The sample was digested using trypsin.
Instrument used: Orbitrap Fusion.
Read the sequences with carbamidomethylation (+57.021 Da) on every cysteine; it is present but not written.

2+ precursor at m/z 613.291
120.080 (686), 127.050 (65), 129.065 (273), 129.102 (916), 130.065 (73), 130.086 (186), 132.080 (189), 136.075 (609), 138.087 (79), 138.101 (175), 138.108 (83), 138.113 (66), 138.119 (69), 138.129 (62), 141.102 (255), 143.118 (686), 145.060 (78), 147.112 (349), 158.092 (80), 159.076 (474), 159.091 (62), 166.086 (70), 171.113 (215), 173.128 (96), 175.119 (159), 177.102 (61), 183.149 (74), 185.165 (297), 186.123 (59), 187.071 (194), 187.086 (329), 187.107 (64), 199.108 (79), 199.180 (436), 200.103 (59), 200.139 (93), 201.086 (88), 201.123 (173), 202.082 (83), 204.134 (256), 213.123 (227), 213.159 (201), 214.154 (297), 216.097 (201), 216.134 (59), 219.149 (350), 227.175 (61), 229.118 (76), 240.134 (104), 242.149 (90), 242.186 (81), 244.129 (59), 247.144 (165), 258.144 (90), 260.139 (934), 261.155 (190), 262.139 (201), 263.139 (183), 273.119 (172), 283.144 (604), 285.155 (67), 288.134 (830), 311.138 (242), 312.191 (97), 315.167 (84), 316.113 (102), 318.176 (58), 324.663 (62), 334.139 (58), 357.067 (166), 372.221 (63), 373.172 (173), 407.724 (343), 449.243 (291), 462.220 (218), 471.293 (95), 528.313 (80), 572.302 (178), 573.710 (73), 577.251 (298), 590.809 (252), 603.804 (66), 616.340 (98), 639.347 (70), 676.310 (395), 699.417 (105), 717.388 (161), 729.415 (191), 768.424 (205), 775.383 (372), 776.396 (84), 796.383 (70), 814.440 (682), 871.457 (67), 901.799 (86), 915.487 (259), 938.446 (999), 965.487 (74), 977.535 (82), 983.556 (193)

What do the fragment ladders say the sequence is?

The neutral mass is 1224.567 Da for the 2+ precursor at m/z 613.291.

y series from the C-terminal end, starting value H2O + H+ (19.018):
y1 147.112: +128.094 = K
y2 262.139: +115.027 = D
y4 462.220: +200.081 = a gap, perhaps A + E
y5 577.251: +115.031 = D
y6 676.310: +99.059 = V
y7 775.383: +99.073 = V
y8 938.446: +163.063 = Y
Last y -> MH+ (whole peptide): 287.13 = a gap, perhaps M + R, or T + W

Sequence with mass gaps: <287.13>YVVD<200.081>DK.

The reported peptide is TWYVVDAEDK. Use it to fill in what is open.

Gap 287.13 -> TW (287.127)
Gap 200.081 -> AE (200.080)
The whole peptide comes to 1224.566 Da, against 1224.567 measured.

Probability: 99%
Fragment matches: y(1)-H2O (129.102), y(1)-NH3 (130.086), Imm-Y (136.075), y(1) (147.112), Imm-W (159.091), y(2)-H2O (244.129), a(2) (260.139), y(2) (262.139), b(2) (288.134), internal DAE (316.113), y(3)-H2O (373.172), y(4) (462.220), y(5) (577.251), y(6) (676.310), y(7) (775.383), y(8) (938.446)